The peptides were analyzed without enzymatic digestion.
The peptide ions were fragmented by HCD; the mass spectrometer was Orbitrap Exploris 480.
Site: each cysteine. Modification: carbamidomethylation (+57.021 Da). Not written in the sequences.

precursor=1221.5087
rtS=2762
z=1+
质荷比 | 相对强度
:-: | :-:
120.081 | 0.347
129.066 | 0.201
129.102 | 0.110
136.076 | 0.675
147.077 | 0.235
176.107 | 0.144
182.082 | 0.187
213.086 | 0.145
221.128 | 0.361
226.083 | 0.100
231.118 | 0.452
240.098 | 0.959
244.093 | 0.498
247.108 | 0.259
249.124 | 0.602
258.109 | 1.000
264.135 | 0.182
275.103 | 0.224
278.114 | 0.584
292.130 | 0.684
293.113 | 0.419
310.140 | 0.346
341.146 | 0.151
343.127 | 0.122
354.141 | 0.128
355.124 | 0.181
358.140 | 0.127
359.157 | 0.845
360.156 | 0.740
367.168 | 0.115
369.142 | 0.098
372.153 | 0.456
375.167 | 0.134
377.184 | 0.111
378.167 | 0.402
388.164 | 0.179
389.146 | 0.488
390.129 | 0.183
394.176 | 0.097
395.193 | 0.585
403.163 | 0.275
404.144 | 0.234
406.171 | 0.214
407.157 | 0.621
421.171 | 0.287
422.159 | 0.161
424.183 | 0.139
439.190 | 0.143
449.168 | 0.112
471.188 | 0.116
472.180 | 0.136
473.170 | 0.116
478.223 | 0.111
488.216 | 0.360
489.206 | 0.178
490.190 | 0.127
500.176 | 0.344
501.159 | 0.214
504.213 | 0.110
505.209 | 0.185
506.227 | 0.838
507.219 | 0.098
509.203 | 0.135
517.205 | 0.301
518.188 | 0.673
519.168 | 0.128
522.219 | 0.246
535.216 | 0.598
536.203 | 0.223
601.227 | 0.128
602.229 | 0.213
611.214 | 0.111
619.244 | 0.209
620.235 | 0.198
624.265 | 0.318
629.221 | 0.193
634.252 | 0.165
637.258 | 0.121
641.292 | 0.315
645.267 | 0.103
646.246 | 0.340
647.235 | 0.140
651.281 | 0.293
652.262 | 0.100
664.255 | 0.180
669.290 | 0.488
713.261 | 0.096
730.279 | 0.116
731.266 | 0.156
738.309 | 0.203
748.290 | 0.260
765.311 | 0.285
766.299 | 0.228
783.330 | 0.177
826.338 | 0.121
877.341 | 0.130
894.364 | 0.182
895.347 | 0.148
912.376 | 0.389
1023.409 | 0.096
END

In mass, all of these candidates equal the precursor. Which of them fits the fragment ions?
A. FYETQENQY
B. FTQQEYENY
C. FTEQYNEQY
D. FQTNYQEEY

Choose C, FTEQYNEQY.

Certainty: 99%
Interpreted peaks:
imm F 120.081
imm Y 136.076
y(1) 182.082
a(2) 221.128
b(2) 249.124
y(2)-H2O 292.130
y(2) 310.140
int TEQ-H2O 341.146
int NEQ-H2O 354.141
int TEQ 359.157
int NEQ 372.153
b(3) 378.167
int YNE-H2O 389.146
int QYN 406.171
int YNE 407.157
y(3)-H2O 421.171
b(4)-H2O 488.216
b(4) 506.227
int TEQY 522.219
y(4)-H2O 535.216
y(4)-NH3 536.203
a(5) 641.292
b(5)-H2O 651.281
b(5)-NH3 652.262
b(5) 669.290
b(6)-NH3 766.299
b(6) 783.330
y(6)-H2O 826.338
b(7)-H2O 894.364
b(7)-NH3 895.347
b(7) 912.376
b(8)-NH3 1023.409